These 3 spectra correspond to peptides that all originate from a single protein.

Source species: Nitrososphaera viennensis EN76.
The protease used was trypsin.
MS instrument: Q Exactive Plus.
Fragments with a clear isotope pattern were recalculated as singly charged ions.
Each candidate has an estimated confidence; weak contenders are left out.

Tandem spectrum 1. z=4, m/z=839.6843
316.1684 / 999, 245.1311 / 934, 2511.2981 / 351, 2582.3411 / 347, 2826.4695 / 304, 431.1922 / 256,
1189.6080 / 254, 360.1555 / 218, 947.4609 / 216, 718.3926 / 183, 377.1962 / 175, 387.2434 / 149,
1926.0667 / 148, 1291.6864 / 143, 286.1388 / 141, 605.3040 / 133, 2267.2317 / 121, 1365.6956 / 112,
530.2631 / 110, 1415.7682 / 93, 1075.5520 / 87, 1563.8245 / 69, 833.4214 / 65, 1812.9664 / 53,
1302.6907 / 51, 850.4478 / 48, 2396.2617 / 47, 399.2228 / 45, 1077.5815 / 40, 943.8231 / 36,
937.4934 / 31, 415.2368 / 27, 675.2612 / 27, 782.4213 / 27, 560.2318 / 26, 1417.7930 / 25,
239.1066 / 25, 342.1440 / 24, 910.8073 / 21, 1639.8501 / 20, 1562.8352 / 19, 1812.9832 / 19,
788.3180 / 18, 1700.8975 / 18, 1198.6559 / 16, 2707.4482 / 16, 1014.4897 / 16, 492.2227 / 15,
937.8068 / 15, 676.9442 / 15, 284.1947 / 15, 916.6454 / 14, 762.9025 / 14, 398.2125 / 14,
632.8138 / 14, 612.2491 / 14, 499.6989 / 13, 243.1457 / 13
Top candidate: MLAVDPFADENNLILHFLINKNDILDMAR - 0.99
Marked peaks:
  316.17 b3
  245.13 b2
  2511.30 y21
  2582.34 y22
  2826.47 y24
  431.19 int DPFA
  1189.61 y10
  360.16 int DPF
  947.46 y8
  718.39 y6
  377.20 y3
  387.24 a4
  1926.07 y16
  1291.69 y22^2+
  286.14 int AVD
  605.30 y5
  2267.23 y19
  530.26 b5
  1415.77 y12
  1075.55 y9
  833.42 y7
  1302.69 y11
  850.45 y14^2+
  2396.26 y20
  399.22 int LAVD
  415.24 b4
  560.23 int PFADE
  1562.84 y13
  1812.98 y15
  1198.66 y20^2+
  492.22 y4
  284.19 int LAV
  243.15 int NK

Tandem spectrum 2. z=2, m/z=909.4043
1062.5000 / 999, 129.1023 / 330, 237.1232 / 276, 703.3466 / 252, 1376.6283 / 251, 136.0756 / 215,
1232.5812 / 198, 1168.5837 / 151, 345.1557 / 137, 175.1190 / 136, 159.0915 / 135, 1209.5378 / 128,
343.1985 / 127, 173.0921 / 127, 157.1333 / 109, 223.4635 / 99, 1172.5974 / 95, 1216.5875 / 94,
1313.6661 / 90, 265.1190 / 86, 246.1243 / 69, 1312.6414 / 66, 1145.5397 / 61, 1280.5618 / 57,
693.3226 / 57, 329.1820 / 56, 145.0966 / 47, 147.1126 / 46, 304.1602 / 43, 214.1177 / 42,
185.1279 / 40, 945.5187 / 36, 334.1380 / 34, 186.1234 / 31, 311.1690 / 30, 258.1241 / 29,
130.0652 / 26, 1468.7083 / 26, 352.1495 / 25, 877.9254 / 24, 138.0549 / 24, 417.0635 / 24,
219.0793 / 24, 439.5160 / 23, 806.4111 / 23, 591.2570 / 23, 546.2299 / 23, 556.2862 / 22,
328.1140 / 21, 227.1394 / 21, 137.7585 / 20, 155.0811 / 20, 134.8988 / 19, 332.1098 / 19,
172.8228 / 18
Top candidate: TYSWAM[Oxidation]PFDWNVER - 0.99
Marked peaks:
  1062.50 y8
  237.12 a2
  703.35 y5
  136.08 immonium Y
  345.16 int SWA
  175.12 y1
  159.09 immonium W
  1209.54 y9
  265.12 b2
  1145.54 y9-CH4SO
  1280.56 y10
  304.16 y2
  214.12 int NV
  334.14 b3-H2O
  186.12 int NV-CO
  258.12 int WA
  352.15 b3
  219.08 int AM[Oxidation]
  591.26 b5-H2O
  546.23 int PFDW

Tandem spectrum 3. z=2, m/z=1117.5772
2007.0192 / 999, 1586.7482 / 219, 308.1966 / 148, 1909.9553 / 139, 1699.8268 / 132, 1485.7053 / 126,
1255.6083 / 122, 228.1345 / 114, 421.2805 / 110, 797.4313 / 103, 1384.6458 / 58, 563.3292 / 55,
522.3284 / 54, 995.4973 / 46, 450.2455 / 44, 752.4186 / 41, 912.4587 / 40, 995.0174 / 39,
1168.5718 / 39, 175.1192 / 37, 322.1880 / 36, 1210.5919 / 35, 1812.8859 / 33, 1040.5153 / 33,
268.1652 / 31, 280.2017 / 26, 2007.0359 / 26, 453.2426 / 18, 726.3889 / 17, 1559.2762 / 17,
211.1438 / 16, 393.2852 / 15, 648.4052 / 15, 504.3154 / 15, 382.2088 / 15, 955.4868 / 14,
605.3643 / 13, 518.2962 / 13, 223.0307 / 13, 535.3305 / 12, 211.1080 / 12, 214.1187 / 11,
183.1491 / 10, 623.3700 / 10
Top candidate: INPPILTTESQQDAYLQFR - 0.99
Marked peaks:
  2007.02 y17
  1586.75 y13
  308.20 int PPI
  1909.96 y16
  1699.83 y14
  1485.71 y12
  1255.61 y10
  228.13 b2
  421.28 int PPIL
  797.43 y6
  1384.65 y11
  563.33 y4
  522.33 int PPILT
  995.50 y17-NH3^2+
  450.25 y3
  912.46 y7
  995.02 y17-H2O^2+
  1168.57 y9
  175.12 y1
  322.19 y2
  1040.52 y8
  726.39 y5
  211.14 int PI
  648.41 b6
  955.49 y16^2+
  518.30 b5-NH3
  535.33 b5
  211.11 b2-NH3
  183.15 int PI-CO

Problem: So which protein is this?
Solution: Peptidase (NVIE_000010, A0A060HLW8).

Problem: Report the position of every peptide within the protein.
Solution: INPPILTTESQQDAYLQFR (54-72), TYSWAMPFDWNVER (227-240), MLAVDPFADENNLILHFLINKNDILDMAR (281-309).

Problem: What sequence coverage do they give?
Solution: 62 out of 479 residues (13%).